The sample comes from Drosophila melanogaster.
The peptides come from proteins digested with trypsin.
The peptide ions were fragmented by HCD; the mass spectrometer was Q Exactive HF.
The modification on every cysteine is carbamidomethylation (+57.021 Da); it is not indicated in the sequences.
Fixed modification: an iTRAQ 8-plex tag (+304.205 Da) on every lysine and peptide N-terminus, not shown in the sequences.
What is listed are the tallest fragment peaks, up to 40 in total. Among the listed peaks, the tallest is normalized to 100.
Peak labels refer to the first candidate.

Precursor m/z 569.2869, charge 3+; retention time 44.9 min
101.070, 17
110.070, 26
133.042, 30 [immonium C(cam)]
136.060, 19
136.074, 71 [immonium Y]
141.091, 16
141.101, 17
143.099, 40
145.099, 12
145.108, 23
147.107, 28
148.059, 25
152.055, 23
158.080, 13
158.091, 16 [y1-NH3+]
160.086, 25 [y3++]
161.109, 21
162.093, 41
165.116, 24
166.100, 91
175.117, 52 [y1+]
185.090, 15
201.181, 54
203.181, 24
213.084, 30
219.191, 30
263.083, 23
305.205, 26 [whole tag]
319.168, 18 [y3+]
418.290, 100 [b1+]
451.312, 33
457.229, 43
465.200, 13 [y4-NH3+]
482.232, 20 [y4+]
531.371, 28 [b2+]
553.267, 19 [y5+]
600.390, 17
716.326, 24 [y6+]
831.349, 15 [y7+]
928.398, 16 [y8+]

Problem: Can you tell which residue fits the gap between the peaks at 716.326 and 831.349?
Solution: For a gap of 115.023, the match is aspartate (D), with residue mass 115.027.

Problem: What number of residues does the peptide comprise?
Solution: 12 residues long.

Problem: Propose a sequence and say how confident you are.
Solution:
* LICSPDYAYGSR	0.99

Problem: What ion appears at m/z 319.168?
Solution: The peak at m/z 319.168 is assigned to y3+, which represents the last 3 residues (GSR), charge 1+.

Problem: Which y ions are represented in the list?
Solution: y1, y3, y4, y5, y6, y7 and y8.